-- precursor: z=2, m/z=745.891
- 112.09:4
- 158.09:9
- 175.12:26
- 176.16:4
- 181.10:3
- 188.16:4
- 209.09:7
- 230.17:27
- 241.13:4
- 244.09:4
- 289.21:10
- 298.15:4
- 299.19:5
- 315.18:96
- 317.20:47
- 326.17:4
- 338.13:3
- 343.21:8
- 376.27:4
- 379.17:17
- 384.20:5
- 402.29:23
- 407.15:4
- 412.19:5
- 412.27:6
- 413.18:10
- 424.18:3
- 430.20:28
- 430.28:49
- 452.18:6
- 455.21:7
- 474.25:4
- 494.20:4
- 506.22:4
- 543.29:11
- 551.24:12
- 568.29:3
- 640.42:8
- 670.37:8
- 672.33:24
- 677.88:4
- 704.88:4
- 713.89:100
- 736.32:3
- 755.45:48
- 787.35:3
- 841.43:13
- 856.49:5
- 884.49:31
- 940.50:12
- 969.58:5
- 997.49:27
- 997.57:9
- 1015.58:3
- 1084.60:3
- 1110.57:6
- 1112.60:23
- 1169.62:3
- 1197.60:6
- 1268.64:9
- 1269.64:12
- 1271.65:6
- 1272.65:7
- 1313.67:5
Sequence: (+229.16)-SLPLDEIN(+0.98)GM(+15.99)R
Conf.: 0.99
Also possible: n/a
Explained intensity: 78%
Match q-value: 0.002
From protein: Uncharacterized protein (CHLRE_17g705000v5, A8IPQ9)
Position in protein: 468-478
Measured neutral mass: 1489.767 Da
Explained peaks:
112.09 → R-NH3 immonium
158.09 → y1-NH3
175.12 → y1
230.17 → tag ion
289.21 → a1
315.18 → y3-CH4SO
317.20 → b1
326.17 → PLD internal
379.17 → y3
402.29 → a2
412.27 → b2-H2O
430.20 → y4-CH4SO
430.28 → b2
455.21 → PLDE internal
494.20 → y4
543.29 → y5-CH4SO
568.29 → PLDEI internal
640.42 → b4
672.33 → y6-CH4SO
713.89 → precursor-CH4SO++
736.32 → y6
755.45 → b5
787.35 → y7-CH4SO
856.49 → a6
884.49 → b6
969.58 → a7
997.49 → y9-CH4SO
997.57 → b7
1084.60 → a8
1110.57 → y10-CH4SO
1112.60 → b8
1169.62 → b9

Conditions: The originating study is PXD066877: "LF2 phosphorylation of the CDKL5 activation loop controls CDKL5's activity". Source organism: Chlamydomonas reinhardtii. Experimental condition: method: TMT 6-plex, Q Exactive Plus. The protein sample was treated with trypsin for digestion. Spectra were acquired by HCD fragmentation.